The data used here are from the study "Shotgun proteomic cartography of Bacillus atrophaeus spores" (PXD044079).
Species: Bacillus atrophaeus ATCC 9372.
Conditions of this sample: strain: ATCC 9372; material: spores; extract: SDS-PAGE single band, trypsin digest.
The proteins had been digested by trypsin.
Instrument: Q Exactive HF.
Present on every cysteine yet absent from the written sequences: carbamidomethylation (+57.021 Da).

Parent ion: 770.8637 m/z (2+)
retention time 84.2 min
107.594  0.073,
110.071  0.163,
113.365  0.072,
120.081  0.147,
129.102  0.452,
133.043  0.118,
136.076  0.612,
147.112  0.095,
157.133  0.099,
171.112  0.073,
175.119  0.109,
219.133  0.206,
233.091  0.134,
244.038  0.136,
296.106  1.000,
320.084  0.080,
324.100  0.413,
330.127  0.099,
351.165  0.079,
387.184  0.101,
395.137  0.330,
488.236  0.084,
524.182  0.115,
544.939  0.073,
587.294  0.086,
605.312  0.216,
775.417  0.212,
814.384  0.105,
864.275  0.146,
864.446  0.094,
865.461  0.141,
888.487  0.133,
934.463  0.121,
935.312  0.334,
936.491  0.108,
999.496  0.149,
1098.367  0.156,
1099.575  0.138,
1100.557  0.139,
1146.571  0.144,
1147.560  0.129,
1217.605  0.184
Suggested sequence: CYAEELGLKEETV 0.99
Modified residues: only the fixed ones | Chemical formula: C66H105N15O25S | Precursor error: +0.1 ppm | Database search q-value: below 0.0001 | From protein: Integrase phage SPbeta (BATR1942_07680, A0ABN3Z8P0) | Location: 313-325 | Measured neutral mass: 1539.713 Da
What each peak is:
a2	296.106
immonium Y	136.076
b2	324.100
b3	395.137
y5	605.312
y7	775.417
y2	219.133
y11	1217.605
y10	1146.571
a1	133.043
b4	524.182
int(KEE)	387.184
int(AEE)	330.127
y5-H2O	587.294
int(KEET)	488.236
int(LG)	171.112